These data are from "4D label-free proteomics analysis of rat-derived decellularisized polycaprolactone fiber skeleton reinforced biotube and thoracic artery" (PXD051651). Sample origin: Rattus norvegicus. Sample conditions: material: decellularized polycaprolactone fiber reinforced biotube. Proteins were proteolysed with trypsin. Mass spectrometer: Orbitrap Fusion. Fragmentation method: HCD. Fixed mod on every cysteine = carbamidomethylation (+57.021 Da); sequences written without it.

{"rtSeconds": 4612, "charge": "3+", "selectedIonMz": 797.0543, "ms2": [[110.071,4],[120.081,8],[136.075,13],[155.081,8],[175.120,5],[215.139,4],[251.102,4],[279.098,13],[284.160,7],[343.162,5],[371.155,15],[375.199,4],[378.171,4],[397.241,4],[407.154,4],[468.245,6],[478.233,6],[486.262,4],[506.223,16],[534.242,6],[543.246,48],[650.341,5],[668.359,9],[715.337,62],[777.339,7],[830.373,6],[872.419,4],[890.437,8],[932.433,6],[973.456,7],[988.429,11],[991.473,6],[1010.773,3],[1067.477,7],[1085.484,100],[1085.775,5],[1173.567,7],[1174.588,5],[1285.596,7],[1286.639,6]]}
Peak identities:
175.120 y1
375.199 y3
715.337 y6
830.373 y7
988.429 y9
1085.484 y10
543.246 y10²⁺
1285.596 y12
279.098 b2
378.171 b3
506.223 b5
777.339 b8
890.437 b9
991.473 b10
1067.477 y10-H2O
534.242 y10-H2O²⁺
872.419 b9-H2O
973.456 b10-H2O
1173.567 b12-H2O
251.102 a2
478.233 a5
155.081 int. PG
215.139 int. IT
343.162 int. DVGA
371.155 int. PGTD
136.075 immonium Y
Sequence: YDVGAPSSITISLPGTDPQDAER
Conf.: high
Other contenders: nothing close
Molecular formula: C102H161N27O39; Explained intensity: 83%; Backbone bonds with an ion: 13 of 22; Protein match: Transmembrane protein 115 (Predicted) (Tmem115, A6I2X2); Location: 260-282; Taxon: Rattus norvegicus; Neutral mass: 2388.141 Da; Order not shown by the fragments: Y1-D2, G4-A5, P6-S8, S12-L13, G15-T16, P18-D20, A21-E22